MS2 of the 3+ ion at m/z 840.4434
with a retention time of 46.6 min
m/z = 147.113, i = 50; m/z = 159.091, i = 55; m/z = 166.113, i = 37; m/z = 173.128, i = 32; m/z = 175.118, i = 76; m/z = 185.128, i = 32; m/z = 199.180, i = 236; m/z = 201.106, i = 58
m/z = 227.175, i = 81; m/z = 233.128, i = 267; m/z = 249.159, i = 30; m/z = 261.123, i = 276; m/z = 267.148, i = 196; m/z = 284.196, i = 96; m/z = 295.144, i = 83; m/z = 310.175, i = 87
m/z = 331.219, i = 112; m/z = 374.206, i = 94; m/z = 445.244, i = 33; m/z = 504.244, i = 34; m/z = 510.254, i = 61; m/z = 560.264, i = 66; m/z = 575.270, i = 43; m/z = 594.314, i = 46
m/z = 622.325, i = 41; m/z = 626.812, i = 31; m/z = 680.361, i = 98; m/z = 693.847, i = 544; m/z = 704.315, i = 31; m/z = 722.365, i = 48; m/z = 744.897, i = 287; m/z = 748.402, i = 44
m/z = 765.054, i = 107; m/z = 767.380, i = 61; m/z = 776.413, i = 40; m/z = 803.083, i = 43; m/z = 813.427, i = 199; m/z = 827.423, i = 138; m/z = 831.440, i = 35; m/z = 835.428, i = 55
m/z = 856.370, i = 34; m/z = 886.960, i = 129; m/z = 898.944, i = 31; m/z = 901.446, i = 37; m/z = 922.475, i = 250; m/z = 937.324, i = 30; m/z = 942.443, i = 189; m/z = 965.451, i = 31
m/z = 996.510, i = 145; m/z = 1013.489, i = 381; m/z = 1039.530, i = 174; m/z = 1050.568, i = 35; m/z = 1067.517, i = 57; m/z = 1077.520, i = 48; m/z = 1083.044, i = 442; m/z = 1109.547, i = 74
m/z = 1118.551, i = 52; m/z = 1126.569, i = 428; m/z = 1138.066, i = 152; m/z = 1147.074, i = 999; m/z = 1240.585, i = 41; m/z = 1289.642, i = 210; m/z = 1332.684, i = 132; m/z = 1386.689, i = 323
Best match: LIGASSFAFHPTLEWIFVGDRR
Confidence in the match: 0.90
Calculated mass: 2518.3121 Da | Precursor error: -1.5 ppm | Share of listed intensity explained: 41% | Backbone bonds with an ion: 10 of 21 | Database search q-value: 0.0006 | Residues whose order the peaks leave open: S6-F7, P11-D20
Ion assignments:
m/z = 147.113, i = 50, ion = none; m/z = 159.091, i = 55, ion = Imm-W; m/z = 166.113, i = 37, ion = y2++; m/z = 173.128, i = 32, ion = none; m/z = 175.118, i = 76, ion = y1+; m/z = 185.128, i = 32, ion = none; m/z = 199.180, i = 236, ion = a2+; m/z = 201.106, i = 58, ion = none
m/z = 227.175, i = 81, ion = b2+; m/z = 233.128, i = 267, ion = none; m/z = 249.159, i = 30, ion = none; m/z = 261.123, i = 276, ion = none; m/z = 267.148, i = 196, ion = none; m/z = 284.196, i = 96, ion = b3+; m/z = 295.144, i = 83, ion = none; m/z = 310.175, i = 87, ion = none
m/z = 331.219, i = 112, ion = y2+; m/z = 374.206, i = 94, ion = none; m/z = 445.244, i = 33, ion = none; m/z = 504.244, i = 34, ion = none; m/z = 510.254, i = 61, ion = none; m/z = 560.264, i = 66, ion = none; m/z = 575.270, i = 43, ion = none; m/z = 594.314, i = 46, ion = none
m/z = 622.325, i = 41, ion = none; m/z = 626.812, i = 31, ion = none; m/z = 680.361, i = 98, ion = none; m/z = 693.847, i = 544, ion = none; m/z = 704.315, i = 31, ion = none; m/z = 722.365, i = 48, ion = none; m/z = 744.897, i = 287, ion = y12++; m/z = 748.402, i = 44, ion = none
m/z = 765.054, i = 107, ion = y20+++; m/z = 767.380, i = 61, ion = none; m/z = 776.413, i = 40, ion = none; m/z = 803.083, i = 43, ion = none; m/z = 813.427, i = 199, ion = y13++; m/z = 827.423, i = 138, ion = none; m/z = 831.440, i = 35, ion = none; m/z = 835.428, i = 55, ion = none
m/z = 856.370, i = 34, ion = none; m/z = 886.960, i = 129, ion = y14++; m/z = 898.944, i = 31, ion = none; m/z = 901.446, i = 37, ion = none; m/z = 922.475, i = 250, ion = y15++; m/z = 937.324, i = 30, ion = none; m/z = 942.443, i = 189, ion = none; m/z = 965.451, i = 31, ion = none
m/z = 996.510, i = 145, ion = none; m/z = 1013.489, i = 381, ion = none; m/z = 1039.530, i = 174, ion = y17++; m/z = 1050.568, i = 35, ion = none; m/z = 1067.517, i = 57, ion = none; m/z = 1077.520, i = 48, ion = none; m/z = 1083.044, i = 442, ion = y18++; m/z = 1109.547, i = 74, ion = none
m/z = 1118.551, i = 52, ion = none; m/z = 1126.569, i = 428, ion = none; m/z = 1138.066, i = 152, ion = y20-H2O++; m/z = 1147.074, i = 999, ion = y20++; m/z = 1240.585, i = 41, ion = none; m/z = 1289.642, i = 210, ion = none; m/z = 1332.684, i = 132, ion = none; m/z = 1386.689, i = 323, ion = none

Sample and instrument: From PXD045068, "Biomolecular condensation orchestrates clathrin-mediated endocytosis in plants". The sample material stems from Arabidopsis thaliana. Sample details: strain: PSB-D; material: cell suspension culture. The protein sample was treated with trypsin for digestion. Acquisition was done on Q Exactive.